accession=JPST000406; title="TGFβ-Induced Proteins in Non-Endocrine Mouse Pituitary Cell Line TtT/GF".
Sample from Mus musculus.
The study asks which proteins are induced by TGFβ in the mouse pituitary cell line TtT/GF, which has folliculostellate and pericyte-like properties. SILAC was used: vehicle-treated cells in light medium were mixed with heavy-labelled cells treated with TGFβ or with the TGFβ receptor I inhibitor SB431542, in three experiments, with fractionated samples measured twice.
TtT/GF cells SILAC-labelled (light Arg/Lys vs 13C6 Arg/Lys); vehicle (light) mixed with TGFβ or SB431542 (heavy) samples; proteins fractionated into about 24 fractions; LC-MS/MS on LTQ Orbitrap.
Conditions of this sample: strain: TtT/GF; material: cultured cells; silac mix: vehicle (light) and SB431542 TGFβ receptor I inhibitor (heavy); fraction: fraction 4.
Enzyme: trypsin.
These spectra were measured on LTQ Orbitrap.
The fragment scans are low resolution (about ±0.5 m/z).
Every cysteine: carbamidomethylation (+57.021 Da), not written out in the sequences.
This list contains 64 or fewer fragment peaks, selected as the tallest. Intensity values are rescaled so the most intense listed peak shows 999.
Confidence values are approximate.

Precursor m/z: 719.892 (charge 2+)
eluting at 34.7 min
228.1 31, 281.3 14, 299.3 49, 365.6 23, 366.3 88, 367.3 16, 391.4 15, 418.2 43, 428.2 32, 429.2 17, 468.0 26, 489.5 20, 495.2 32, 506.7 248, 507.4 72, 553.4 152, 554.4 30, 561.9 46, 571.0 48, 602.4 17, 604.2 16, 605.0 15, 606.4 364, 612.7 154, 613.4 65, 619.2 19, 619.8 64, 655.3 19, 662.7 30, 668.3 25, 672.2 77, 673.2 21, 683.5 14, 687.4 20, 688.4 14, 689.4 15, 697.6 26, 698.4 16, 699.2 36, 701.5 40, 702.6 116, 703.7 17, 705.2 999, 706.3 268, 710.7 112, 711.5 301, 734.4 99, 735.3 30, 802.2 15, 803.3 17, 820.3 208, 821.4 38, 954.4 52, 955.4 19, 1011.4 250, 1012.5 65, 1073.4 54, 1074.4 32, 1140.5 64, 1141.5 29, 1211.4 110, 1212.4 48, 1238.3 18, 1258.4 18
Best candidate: NIAEGK[Label:13C(6)]DPLEGQR[Label:13C(6)]
Certainty: firm, 99%
Elemental formula: C47[13C]12H99N19O22
Calculated monoisotopic mass: 1437.7615 Da
Intensity explained: 68%
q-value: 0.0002
Protein's organism: Mus musculus
Order taken from the database: P8-L9, G11-R13
Fragment assignments: {"705.2": "y6+", "606.4": "y11++", "706.3": "y6+ iso1", "1011.4": "y9+", "506.7": "y9++", "820.3": "y7+", "710.7": "precursor-H2O++", "1211.4": "y11+", "734.4": "b7+", "366.3": "y3+", "1012.5": "y9+ iso1", "1140.5": "y10+", "1073.4": "b10+", "954.4": "y8+", "571.0": "y10++", "1212.4": "y11+ iso1", "821.4": "y7+ iso1", "495.2": "y4+", "1074.4": "b10+ iso1", "428.2": "b4+", "228.1": "b2+", "662.7": "y12++", "735.3": "b7+ iso1", "1141.5": "y10+ iso1", "468.0": "b5-NH3+", "687.4": "y6-H2O+", "955.4": "y8+ iso1", "619.2": "b6+", "367.3": "y3+ iso1"}